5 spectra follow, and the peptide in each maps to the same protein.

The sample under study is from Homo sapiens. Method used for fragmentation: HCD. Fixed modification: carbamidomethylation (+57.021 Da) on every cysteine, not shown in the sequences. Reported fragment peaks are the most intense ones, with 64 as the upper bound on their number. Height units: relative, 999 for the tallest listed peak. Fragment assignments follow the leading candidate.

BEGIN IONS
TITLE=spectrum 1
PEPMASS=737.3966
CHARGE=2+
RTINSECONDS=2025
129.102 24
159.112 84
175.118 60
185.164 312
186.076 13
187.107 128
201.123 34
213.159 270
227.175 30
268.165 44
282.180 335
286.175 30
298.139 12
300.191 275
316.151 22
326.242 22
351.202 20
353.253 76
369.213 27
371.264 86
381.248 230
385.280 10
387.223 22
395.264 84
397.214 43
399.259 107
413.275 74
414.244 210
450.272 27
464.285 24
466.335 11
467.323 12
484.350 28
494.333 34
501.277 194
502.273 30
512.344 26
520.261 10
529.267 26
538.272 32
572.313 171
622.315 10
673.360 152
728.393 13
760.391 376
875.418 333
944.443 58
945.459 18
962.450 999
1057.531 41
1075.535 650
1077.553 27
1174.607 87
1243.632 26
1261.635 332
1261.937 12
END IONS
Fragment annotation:
int(VS-CO) 159.112
y(1) 175.118
a(2) 185.164
int(VS) 187.107
int(LS) 201.123
b(2) 213.159
int(VSV-H2O) 268.165
b(3)-H2O 282.180
int(VSV) 286.175
int(LSD-H2O) 298.139
b(3) 300.191
int(LSD) 316.151
a(4) 371.264
b(4)-H2O 381.248
int(SVLS) 387.223
y(4)-NH3 397.214
b(4) 399.259
y(4) 414.244
a(5) 484.350
b(5)-H2O 494.333
y(5) 501.277
b(5) 512.344
y(11)-H2O²⁺ 529.267
y(11)²⁺ 538.272
y(6) 572.313
y(13)-H2O²⁺ 622.315
y(7) 673.360
parent-H2O²⁺ 728.393
y(8) 760.391
y(9) 875.418
y(10)-H2O 944.443
y(10) 962.450
y(11)-H2O 1057.531
y(11) 1075.535
y(12) 1174.607
y(13)-H2O 1243.632
y(13) 1261.635
Candidate: LVSVLSDSTASPAAR 0.99

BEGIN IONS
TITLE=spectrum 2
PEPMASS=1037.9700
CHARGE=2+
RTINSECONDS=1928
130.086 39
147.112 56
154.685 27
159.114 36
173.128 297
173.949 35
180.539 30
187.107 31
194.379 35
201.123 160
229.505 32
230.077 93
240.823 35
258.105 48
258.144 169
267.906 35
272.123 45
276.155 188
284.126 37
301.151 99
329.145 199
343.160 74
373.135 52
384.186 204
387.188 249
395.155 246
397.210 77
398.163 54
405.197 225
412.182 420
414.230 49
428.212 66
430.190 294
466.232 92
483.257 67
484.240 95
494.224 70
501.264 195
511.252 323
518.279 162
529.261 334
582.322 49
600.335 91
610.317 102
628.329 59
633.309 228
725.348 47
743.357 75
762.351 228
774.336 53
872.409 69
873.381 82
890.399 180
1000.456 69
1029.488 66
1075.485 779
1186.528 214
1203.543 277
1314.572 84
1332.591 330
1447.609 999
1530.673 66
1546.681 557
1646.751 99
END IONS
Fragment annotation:
y(1)-NH3 130.086
y(1) 147.112
a(2) 173.128
b(2) 201.123
int(GGD) 230.077
int(EQ) 258.105
b(3) 258.144
int(GDV) 272.123
y(2) 276.155
int(GGDV) 329.145
int(LGGD) 343.160
int(DEQ) 373.135
y(3)-H2O 387.188
y(3) 405.197
b(5)-H2O 412.182
b(5) 430.190
a(6) 501.264
b(6)-H2O 511.252
y(4) 518.279
b(6) 529.261
a(7) 600.335
b(7)-H2O 610.317
b(7) 628.329
y(5) 633.309
b(8)-H2O 725.348
b(8) 743.357
y(6) 762.351
b(9) 872.409
y(7)-NH3 873.381
y(7) 890.399
b(10) 1000.456
y(9) 1075.485
y(10)-NH3 1186.528
y(10) 1203.543
y(11)-H2O 1314.572
y(11) 1332.591
y(12) 1447.609
y(13) 1546.681
Candidate: SLGGDVVDEQGQQEDLEEK 0.99

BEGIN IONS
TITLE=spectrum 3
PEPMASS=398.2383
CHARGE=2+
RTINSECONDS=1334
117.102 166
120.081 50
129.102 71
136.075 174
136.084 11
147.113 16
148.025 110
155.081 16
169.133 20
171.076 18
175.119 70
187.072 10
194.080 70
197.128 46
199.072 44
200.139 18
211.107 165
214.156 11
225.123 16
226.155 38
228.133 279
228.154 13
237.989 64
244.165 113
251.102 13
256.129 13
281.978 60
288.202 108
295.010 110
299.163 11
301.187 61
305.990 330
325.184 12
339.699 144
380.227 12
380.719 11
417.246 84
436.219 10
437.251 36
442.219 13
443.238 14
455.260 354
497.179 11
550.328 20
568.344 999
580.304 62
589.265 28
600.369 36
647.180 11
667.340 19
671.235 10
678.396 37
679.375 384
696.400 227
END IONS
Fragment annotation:
y(1)-H2O 129.102
y(1) 147.113
int(GP) 155.081
a(2) 200.139
b(2)-NH3 211.107
y(2)-H2O 226.155
b(2) 228.133
y(2) 244.165
y(3) 301.187
int(LGPG) 325.184
b(4)-H2O 380.227
y(5) 455.260
y(6) 568.344
y(7)-NH3 679.375
y(7) 696.400
Candidate: VQLGPGPK 0.99

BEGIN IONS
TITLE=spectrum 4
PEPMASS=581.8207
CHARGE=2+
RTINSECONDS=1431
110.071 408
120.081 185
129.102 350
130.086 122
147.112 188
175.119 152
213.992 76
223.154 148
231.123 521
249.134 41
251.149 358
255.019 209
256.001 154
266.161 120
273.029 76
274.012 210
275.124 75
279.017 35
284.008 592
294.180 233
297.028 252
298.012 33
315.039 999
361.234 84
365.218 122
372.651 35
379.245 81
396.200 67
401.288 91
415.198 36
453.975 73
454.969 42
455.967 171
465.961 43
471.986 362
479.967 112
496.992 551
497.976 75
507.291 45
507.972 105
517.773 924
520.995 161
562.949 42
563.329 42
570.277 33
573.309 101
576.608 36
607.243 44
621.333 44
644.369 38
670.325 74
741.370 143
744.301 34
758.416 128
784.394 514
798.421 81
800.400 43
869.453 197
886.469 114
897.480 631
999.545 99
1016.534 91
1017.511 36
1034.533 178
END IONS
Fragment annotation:
Imm-H 110.071
Imm-F 120.081
y(1)-H2O 129.102
y(1)-NH3 130.086
y(1) 147.112
b(2)-NH3 249.134
b(2) 266.161
y(2) 294.180
b(3)-H2O 361.234
y(3) 365.218
b(3) 379.245
y(5) 507.291
y(9)²⁺ 517.773
parent-NH3²⁺ 573.309
y(6) 621.333
y(7) 784.394
b(7) 798.421
b(8) 869.453
y(8) 897.480
b(9) 1016.534
y(9)-NH3 1017.511
y(9) 1034.533
Candidate: KHLYNAAAFK 0.99

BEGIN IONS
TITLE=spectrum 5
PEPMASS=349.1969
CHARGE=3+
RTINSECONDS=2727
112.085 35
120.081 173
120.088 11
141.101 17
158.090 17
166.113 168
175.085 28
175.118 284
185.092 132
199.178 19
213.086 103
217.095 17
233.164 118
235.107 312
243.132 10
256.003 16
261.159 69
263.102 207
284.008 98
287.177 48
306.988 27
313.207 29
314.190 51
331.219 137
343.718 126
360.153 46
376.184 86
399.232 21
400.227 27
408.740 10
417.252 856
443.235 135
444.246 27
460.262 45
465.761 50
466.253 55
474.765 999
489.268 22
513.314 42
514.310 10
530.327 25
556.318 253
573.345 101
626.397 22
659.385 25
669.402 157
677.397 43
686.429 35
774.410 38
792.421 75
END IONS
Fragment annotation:
Imm-R-NH3 112.085
Imm-F 120.081
y(1)-NH3 158.090
y(2)²⁺ 166.113
y(1) 175.118
a(2) 185.092
b(2) 213.086
int(FL-CO) 233.164
int(DF-CO) 235.107
int(LE) 243.132
int(FL) 261.159
int(DF) 263.102
y(4)²⁺ 287.177
y(2)-H2O 313.207
y(2)-NH3 314.190
y(2) 331.219
y(5)²⁺ 343.718
b(3) 360.153
int(DFL) 376.184
int(LER) 399.232
y(6)-NH3²⁺ 408.740
y(6)²⁺ 417.252
y(3)-NH3 443.235
y(3) 460.262
y(7)-H2O²⁺ 465.761
y(7)-NH3²⁺ 466.253
y(7)²⁺ 474.765
int(DFLL) 489.268
y(4)-NH3 556.318
y(4) 573.345
y(5)-NH3 669.402
y(5) 686.429
Candidate: PDFLLERR 0.99

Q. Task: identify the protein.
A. Interferon-related developmental regulator 2 (IFRD2, Q12894).

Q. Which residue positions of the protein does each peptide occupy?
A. SLGGDVVDEQGQQEDLEEK (58-76), PDFLLERR (109-116), VQLGPGPK (147-154), LVSVLSDSTASPAAR (166-180), KHLYNAAAFK (416-425).

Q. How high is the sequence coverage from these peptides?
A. The covered part amounts to 60 of 442 residues (14%).